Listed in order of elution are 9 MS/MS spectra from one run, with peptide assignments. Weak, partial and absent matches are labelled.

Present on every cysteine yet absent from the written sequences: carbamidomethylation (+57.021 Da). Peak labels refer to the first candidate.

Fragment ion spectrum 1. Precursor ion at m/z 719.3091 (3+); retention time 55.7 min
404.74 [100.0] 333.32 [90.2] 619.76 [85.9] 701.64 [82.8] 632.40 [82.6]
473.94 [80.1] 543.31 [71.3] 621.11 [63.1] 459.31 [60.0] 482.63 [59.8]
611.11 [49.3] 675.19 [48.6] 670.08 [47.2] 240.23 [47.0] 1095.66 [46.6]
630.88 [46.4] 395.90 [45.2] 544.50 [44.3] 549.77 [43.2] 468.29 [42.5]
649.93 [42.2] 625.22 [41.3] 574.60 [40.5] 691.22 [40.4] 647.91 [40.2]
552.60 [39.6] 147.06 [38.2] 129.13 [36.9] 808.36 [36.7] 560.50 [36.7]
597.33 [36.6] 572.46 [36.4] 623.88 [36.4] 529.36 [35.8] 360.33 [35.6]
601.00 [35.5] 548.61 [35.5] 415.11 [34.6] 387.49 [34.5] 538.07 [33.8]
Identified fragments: [(147.06, "y1"), (459.31, "b4"), (808.36, "b7"), (404.74, "b7++"), (387.49, "b10+++"), (623.88, "b11++"), (129.13, "y1-H2O"), (482.63, "b9-H3PO4++")]
Ranked matches: {"TRSNPHDSS[Phospho]PSYQDDLEK": 0.50, "T[Phospho]RSNPHDSSPSYQDDLEK": 0.25, "TRSNPHDS[Phospho]SPSYQDDLEK": 0.10, "other": 0.15}
Same sequence; the site is what is uncertain.
Source protein: Epsin-2 (ENT2, Q05785)
Protein's organism: Saccharomyces cerevisiae
Neutral mass: 2154.905 Da

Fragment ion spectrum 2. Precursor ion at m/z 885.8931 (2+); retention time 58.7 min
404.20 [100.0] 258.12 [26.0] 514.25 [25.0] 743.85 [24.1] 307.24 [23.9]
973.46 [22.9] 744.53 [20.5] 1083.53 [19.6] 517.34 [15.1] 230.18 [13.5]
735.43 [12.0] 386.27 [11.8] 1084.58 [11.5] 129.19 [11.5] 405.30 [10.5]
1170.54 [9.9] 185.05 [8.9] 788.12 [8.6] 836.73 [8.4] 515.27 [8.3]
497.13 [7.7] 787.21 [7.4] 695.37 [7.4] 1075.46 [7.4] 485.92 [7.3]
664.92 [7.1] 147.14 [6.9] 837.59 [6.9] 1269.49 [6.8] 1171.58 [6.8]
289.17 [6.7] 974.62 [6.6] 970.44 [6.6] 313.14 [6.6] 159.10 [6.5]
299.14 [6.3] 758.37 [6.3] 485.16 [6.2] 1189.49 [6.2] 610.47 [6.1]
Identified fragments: [(147.14, "y1"), (307.24, "y2"), (404.20, "y3"), (517.34, "y4"), (744.53, "y12++"), (485.16, "b5"), (129.19, "y1-H2O"), (289.17, "y2-H2O"), (386.27, "y3-H2O"), (758.37, "y6-NH3"), (973.46, "y8-H3PO4"), (695.37, "y12-H3PO4++"), (735.43, "y12-H2O++"), (743.85, "y13-H3PO4++"), (514.25, "b10-H3PO4++"), (159.10, "a2"), (405.30, "y3 13C"), (974.62, "y8-H3PO4 13C")]
Ranked matches: {"VSPSNSKS[Phospho]EEELPCK": 0.70, "VSPSNS[Phospho]KSEEELPCK": 0.20, "VSPS[Phospho]NSKSEEELPCK": 0.10}
Same sequence; the site is what is uncertain.
Source protein: Polyphosphatidylinositol phosphatase INP52 (INP52, P50942)
Protein's organism: Saccharomyces cerevisiae
Neutral mass: 1769.772 Da

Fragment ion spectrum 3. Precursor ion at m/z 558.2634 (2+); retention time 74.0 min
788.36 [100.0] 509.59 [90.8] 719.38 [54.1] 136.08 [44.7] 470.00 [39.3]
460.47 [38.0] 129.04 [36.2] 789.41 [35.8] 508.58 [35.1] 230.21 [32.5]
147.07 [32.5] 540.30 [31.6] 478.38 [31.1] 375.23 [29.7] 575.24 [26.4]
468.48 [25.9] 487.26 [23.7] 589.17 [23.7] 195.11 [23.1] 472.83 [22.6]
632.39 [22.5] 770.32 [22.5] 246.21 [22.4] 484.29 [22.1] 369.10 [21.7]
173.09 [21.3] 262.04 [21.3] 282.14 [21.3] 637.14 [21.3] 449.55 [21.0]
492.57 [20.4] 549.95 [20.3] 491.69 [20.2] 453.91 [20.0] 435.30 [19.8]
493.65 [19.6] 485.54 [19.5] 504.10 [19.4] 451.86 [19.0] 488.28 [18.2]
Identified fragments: [(262.04, "y2"), (375.23, "y3"), (575.24, "y5"), (632.39, "y6"), (719.38, "y7"), (230.21, "b2"), (484.29, "b4"), (788.36, "y8-H3PO4"), (369.10, "a3"), (509.59, "precursor-H3PO4++"), (789.41, "y8-H3PO4 13C")]
Ranked matches: {"TQS[Phospho]SGSLLSR": 0.95}
Modifications: phosphorylation on S3
Explained intensity: 38%
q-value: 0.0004
Source protein: DUB-associated factor 1 (DUF1, Q99247)
Protein's organism: Saccharomyces cerevisiae
Neutral mass: 1114.512 Da

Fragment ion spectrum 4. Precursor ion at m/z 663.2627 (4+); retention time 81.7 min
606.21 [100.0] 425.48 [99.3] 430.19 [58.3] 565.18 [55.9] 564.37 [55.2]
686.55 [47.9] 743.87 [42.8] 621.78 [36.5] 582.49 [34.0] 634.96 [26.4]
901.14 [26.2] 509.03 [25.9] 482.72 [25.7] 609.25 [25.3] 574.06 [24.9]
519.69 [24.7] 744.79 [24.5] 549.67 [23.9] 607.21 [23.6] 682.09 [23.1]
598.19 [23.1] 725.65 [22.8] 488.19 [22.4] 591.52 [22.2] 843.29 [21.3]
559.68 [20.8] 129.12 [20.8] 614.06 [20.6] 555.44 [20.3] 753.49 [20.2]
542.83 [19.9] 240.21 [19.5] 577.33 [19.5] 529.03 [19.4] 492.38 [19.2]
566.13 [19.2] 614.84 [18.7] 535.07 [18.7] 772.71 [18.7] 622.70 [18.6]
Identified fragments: [(425.48, "y7++"), (482.72, "y8++"), (564.37, "y9++"), (621.78, "y10++"), (743.87, "y12++"), (606.21, "b6"), (591.52, "b11-H3PO4++"), (686.55, "y11++ or y6"), (753.49, "b7 or b13-H2O++"), (607.21, "b6 13C")]
Ranked matches: {"GRGYGDFDS[Phospho]EDEDYDYGRSPNR": 0.85, "other": 0.15}
Modifications: phosphorylation on S9
Explained intensity: 39%
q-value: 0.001
Source protein: Protein YSC84 (YSC84, P32793)
Protein's organism: Saccharomyces cerevisiae
Neutral mass: 2649.022 Da

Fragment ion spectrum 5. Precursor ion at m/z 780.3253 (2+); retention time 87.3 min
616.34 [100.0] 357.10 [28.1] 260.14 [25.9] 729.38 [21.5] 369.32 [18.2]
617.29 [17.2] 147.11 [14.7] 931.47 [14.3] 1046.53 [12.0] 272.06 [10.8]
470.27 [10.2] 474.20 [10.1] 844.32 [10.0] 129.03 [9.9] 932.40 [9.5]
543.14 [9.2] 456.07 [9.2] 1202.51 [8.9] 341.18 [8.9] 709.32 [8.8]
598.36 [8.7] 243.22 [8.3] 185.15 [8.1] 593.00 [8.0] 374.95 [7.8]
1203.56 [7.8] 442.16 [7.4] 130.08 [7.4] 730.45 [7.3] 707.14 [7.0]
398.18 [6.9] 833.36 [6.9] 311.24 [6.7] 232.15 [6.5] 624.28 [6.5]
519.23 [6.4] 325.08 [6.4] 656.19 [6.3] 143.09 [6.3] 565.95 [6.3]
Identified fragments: [(147.11, "y1"), (519.23, "y5"), (616.34, "y6"), (729.38, "y7"), (844.32, "y8"), (931.47, "y9"), (1046.53, "y10"), (129.03, "y1-H2O"), (243.22, "y2-NH3"), (598.36, "y6-H2O"), (232.15, "a2"), (260.14, "b2 or y2"), (1202.51, "y12-H3PO4 or b12-H3PO4"), (617.29, "y6 13C"), (730.45, "y7 13C"), (932.40, "y9 13C")]
Ranked matches: {"VCS[Phospho]SDSDLPGSDIK": 0.60, "VCSS[Phospho]DSDLPGSDIK": 0.35}
Same sequence; the site is what is uncertain.
Source protein: Calcium/calmodulin-dependent protein kinase I (CMK1, P27466)
Protein's organism: Saccharomyces cerevisiae
Neutral mass: 1558.636 Da

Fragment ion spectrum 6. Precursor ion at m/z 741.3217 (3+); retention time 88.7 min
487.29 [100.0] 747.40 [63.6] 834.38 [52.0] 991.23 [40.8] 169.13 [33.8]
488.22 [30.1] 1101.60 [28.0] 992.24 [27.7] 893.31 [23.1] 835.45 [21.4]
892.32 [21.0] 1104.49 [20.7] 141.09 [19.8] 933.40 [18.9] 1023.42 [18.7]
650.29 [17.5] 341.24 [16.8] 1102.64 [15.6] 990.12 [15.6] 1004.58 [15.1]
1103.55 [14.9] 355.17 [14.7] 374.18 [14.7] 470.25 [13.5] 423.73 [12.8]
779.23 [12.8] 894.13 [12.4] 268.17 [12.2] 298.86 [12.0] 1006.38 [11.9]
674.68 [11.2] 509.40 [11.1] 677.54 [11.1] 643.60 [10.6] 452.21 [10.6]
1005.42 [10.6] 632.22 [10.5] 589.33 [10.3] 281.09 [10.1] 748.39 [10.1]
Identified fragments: [(487.29, "y4"), (650.29, "y5"), (747.40, "y6"), (834.38, "y7"), (933.40, "y8"), (1004.58, "y9"), (1101.60, "y10"), (893.31, "b7"), (470.25, "y4-NH3"), (632.22, "b5-NH3"), (991.23, "b8-NH3"), (1023.42, "b9-H3PO4"), (488.22, "y4 13C"), (748.39, "y6 13C"), (835.45, "y7 13C"), (894.13, "b7 13C"), (992.24, "b8-NH3 13C"), (1005.42, "y9 13C"), (1102.64, "y10 13C")]
Ranked matches: {"QTHS[Phospho]DDEDLPAVSPYPNEK": 0.50, "QT[Phospho]HSDDEDLPAVSPYPNEK": 0.40}
Same sequence; the site is what is uncertain.
Source protein: Saccharopine dehydrogenase [NAD(+), L-lysine-forming] (LYS1, P38998)
Protein's organism: Saccharomyces cerevisiae
Neutral mass: 2220.943 Da

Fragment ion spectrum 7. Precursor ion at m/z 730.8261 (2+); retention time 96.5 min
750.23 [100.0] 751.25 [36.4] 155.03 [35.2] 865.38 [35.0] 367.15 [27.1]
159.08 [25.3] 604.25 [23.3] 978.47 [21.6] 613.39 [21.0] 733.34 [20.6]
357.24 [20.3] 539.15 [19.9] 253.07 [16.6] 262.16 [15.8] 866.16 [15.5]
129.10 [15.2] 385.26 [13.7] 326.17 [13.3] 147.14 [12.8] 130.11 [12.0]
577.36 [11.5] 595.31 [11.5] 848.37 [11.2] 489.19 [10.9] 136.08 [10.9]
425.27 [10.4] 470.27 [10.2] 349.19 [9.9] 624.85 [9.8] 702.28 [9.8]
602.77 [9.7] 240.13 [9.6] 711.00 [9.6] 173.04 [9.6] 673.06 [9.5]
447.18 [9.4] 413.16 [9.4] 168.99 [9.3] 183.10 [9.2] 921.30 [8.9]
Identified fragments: [(147.14, "y1"), (262.16, "y2"), (425.27, "y3"), (539.15, "y4"), (750.23, "y6"), (865.38, "y7"), (978.47, "y8"), (129.10, "y1-H2O"), (733.34, "y6-NH3"), (848.37, "y7-NH3"), (183.10, "b2-H3PO4"), (385.26, "b4-H3PO4"), (613.39, "b6-H3PO4"), (253.07, "a2"), (136.08, "Y immonium"), (751.25, "y6 13C")]
Ranked matches: {"S[Phospho]ITTIDPNNYDK": 0.75, "SIT[Phospho]TIDPNNYDK": 0.20}
Same sequence; the site is what is uncertain.
Source protein: Zinc finger protein MSN4 (MSN4, P33749)
Protein's organism: Saccharomyces cerevisiae
Neutral mass: 1459.638 Da

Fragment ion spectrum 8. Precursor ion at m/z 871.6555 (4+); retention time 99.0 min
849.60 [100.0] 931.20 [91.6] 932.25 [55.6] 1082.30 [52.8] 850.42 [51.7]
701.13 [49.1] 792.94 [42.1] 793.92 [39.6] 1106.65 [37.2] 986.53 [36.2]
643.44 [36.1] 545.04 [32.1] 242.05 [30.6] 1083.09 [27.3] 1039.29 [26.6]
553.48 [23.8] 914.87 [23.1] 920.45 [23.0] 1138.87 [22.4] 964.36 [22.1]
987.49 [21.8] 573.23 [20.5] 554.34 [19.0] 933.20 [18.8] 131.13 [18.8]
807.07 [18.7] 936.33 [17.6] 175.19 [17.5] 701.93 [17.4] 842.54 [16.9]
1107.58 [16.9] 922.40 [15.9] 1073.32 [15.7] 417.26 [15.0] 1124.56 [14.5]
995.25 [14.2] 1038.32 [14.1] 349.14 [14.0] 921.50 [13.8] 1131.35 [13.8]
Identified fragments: [(175.19, "y1"), (573.23, "y5"), (842.54, "y7"), (643.44, "y11++"), (701.13, "y12++"), (1131.35, "y19++"), (936.33, "b8"), (1124.56, "b10"), (792.94, "y14-H3PO4++"), (849.60, "y15-H3PO4++"), (995.25, "y17-H3PO4++"), (1082.30, "y19-H3PO4++"), (931.20, "y24+++ or y16-H3PO4++")]
Ranked matches: {"VNNDHINESTVSSQYLS[Phospho]DDNELSLRPATER": 0.90}
Modifications: phosphorylation on S17
Explained intensity: 42%
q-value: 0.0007
Neutral mass: 3482.593 Da

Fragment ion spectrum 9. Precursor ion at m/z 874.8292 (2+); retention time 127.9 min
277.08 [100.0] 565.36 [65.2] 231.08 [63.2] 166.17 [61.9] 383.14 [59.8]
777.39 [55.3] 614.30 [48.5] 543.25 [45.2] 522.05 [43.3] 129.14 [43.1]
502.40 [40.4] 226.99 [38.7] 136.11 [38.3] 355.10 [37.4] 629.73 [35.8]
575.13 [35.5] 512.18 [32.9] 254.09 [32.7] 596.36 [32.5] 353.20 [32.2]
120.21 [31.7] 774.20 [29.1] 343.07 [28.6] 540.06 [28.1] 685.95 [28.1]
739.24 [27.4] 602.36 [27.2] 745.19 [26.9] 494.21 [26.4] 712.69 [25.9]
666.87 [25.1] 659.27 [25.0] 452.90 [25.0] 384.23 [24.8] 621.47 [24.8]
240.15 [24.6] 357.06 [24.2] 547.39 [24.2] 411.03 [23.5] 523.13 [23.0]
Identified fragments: [(166.17, "y1"), (543.25, "b5"), (614.30, "b6"), (777.39, "b7"), (240.15, "b2-H2O"), (353.20, "b3-H2O"), (411.03, "b4-NH3"), (596.36, "b6-H2O"), (343.07, "a3"), (120.21, "F immonium"), (136.11, "Y immonium")]
Ranked matches: {"KELGDAYVS[Phospho]S[Phospho]DEEF": 0.75, "KELGDAY[Phospho]VS[Phospho]SDEEF": 0.15, "other": 0.10}
Same sequence; the site is what is uncertain.
Source protein: Elongation factor 3A (YEF3, P16521)
Protein's organism: Saccharomyces cerevisiae
Neutral mass: 1747.644 Da

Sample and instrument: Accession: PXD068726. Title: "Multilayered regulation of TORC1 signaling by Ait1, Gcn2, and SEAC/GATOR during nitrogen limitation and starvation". The sample originates from Saccharomyces cerevisiae. Digestion enzyme: trypsin. Spectrometer: Orbitrap Fusion Lumos. Expect fragment mass errors of up to 0.5 m/z.